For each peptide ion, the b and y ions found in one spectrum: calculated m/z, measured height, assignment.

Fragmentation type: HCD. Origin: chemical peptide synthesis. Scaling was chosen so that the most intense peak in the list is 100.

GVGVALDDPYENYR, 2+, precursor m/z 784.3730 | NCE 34
157.097:14 = b(2)
175.119:10 = y(1)
214.119:21 = b(3)
313.187:3 = b(4)
338.182:4 = y(2)
384.224:3 = b(5)
452.225:7 = y(3)
581.268:2 = y(4)
727.362:1 = b(8)
744.331:4 = y(5)
841.384:100 = y(6)
956.411:16 = y(7)
1071.438:23 = y(8)
1184.522:18 = y(9)
1255.559:33 = y(10)
1354.627:2 = y(11)
1411.649:4 = y(12)

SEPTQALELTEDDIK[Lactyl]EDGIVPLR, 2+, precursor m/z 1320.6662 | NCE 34
175.119:27 = y(1)
217.082:7 = b(2)
385.256:84 = y(3)
484.324:24 = y(4)
543.241:5 = b(5)
614.278:13 = b(6)
654.430:100 = y(6)
727.362:9 = b(7)
769.457:23 = y(7)
856.405:8 = b(8)
898.499:21 = y(8)
969.489:5 = b(9)
1098.615:30 = y(9)
1211.699:29 = y(10)
1326.726:27 = y(11)
1441.753:28 = y(12)
1570.796:35 = y(13)
1671.844:69 = y(14)
1784.928:41 = y(15)
1913.970:30 = y(16)

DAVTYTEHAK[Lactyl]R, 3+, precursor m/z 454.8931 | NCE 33
175.119:69 = y(1)
187.071:87 = b(2)
292.169:56 = y(4) 2+
356.690:13 = y(5) 2+
375.235:31 = y(2)
407.214:25 = y(6) 2+
446.272:92 = y(3)
539.270:12 = y(8) 2+
583.331:100 = y(4)
712.374:55 = y(5)
813.421:60 = y(6)

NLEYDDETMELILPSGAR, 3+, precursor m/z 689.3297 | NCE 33
175.119:17 = y(1)
228.134:19 = b(2)
244.135:14 = y(5) 2+
300.677:3 = y(6) 2+
303.178:2 = y(3)
357.177:10 = b(3)
390.210:8 = y(4)
487.262:100 = y(5)
520.240:13 = b(4)
600.346:55 = y(6)
635.267:20 = b(5)
713.430:40 = y(7)
750.294:2 = b(6)
826.515:17 = y(8)
879.337:5 = b(7)
955.557:12 = y(9)
980.384:8 = b(8)
1086.598:3 = y(10)
1111.425:3 = b(9)
1187.645:3 = y(11)
1240.467:8 = b(10)
1353.552:2 = b(11)
1546.742:1 = y(14)

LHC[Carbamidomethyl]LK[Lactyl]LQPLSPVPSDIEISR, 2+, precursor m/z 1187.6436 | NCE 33
175.119:24 = y(1)
251.150:44 = b(2)
375.235:11 = y(3)
617.362:28 = y(5)
916.473:24 = y(8)
1112.595:41 = y(10)
1199.627:18 = y(11)
1409.763:100 = y(13)
1537.822:14 = y(14)
1650.906:25 = y(15)

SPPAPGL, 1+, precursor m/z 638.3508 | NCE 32
185.092:30 = b(2)
282.145:49 = b(3)
286.176:100 = y(3)
353.182:85 = b(4)
450.235:4 = b(5)
454.266:9 = y(5)
551.319:30 = y(6)

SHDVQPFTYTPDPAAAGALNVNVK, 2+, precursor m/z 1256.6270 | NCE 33
147.113:5 = y(1)
225.098:63 = b(2)
340.125:86 = b(3)
360.224:15 = y(3)
439.194:77 = b(4)
459.293:8 = y(4)
567.252:100 = b(5)
573.336:22 = y(5)
686.420:16 = y(6)
757.457:8 = y(7)
811.373:8 = b(7)
814.478:20 = y(8)
885.515:9 = y(9)
912.421:9 = b(8)
956.552:6 = y(10)
1075.484:13 = b(9)
1124.642:63 = y(12)
1176.532:13 = b(10)
1336.722:34 = y(14)
1437.770:13 = y(15)
1701.881:6 = y(17)
1946.002:16 = y(19)

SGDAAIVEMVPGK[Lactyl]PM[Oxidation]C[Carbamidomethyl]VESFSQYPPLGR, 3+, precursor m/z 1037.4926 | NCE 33
175.119:24 = y(1)
232.140:15 = y(2)
260.088:10 = b(3)
331.125:8 = b(4)
402.162:9 = b(5)
442.277:19 = y(4)
539.330:100 = y(5)
702.393:67 = y(6)
973.466:7 = b(10)
1424.709:43 = b(14)

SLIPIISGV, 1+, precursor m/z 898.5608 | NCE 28
201.123:10 = b(2)
262.140:2 = y(3)
314.207:10 = b(3)
375.224:12 = y(4)
411.260:32 = b(4)
524.344:20 = b(5)
585.361:100 = y(6)
637.428:11 = b(6)
698.445:5 = y(7)
724.460:4 = b(7)
781.482:1 = b(8)

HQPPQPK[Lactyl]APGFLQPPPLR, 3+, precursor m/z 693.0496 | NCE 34
175.119:27 = y(1)
241.658:5 = y(4) 2+
266.125:13 = b(2)
288.203:7 = y(2)
290.184:14 = y(5) 2+
385.256:7 = y(3)
443.233:4 = b(7) 2+
478.751:4 = b(8) 2+
482.309:17 = y(4)
561.327:4 = y(10) 2+
579.361:100 = y(5)
588.289:25 = b(5)
685.342:7 = b(6)
707.420:17 = y(6)
820.504:9 = y(7)
885.458:5 = b(7)
906.512:3 = y(16) 2+
956.495:29 = b(8)
967.572:5 = y(8)
1024.594:6 = y(9)
1053.548:3 = b(9)
1110.569:3 = b(10)
1121.647:51 = y(10)
1192.684:15 = y(11)
1257.637:8 = b(11)
1370.722:4 = b(12)
1498.780:3 = b(13)

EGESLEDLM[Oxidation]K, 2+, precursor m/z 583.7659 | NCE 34
147.113:27 = y(1)
187.071:32 = b(2)
294.148:55 = y(2)
316.114:8 = b(3)
382.697:3 = y(6) 2+
403.146:2 = b(4)
407.232:36 = y(3)
522.259:57 = y(4)
651.302:100 = y(5)
764.386:44 = y(6)
851.418:50 = y(7)
980.461:6 = y(8)
1037.482:8 = y(9)

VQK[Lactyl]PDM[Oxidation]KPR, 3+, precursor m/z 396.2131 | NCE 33
175.119:20 = y(1)
228.134:16 = b(2)
272.172:92 = y(2)
274.155:29 = y(4) 2+
331.668:4 = y(5) 2+
380.195:58 = y(6) 2+
400.267:20 = y(3)
428.250:19 = b(3)
480.253:17 = y(7) 2+
547.302:34 = y(4)
662.329:33 = y(5)
759.382:100 = y(6)

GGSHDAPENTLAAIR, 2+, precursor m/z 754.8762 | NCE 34
175.119:20 = y(1)
288.203:4 = y(2)
339.141:12 = b(4)
454.168:33 = b(5)
525.205:33 = b(6)
644.409:3 = y(6)
654.339:9 = y(12) 2+
758.452:6 = y(7)
887.495:4 = y(8)
984.547:100 = y(9)
1055.584:45 = y(10)
1170.611:40 = y(11)

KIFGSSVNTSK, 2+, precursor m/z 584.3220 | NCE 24
242.186:29 = b(2)
779.389:29 = y(8)
926.458:100 = y(9)
1039.542:29 = y(10)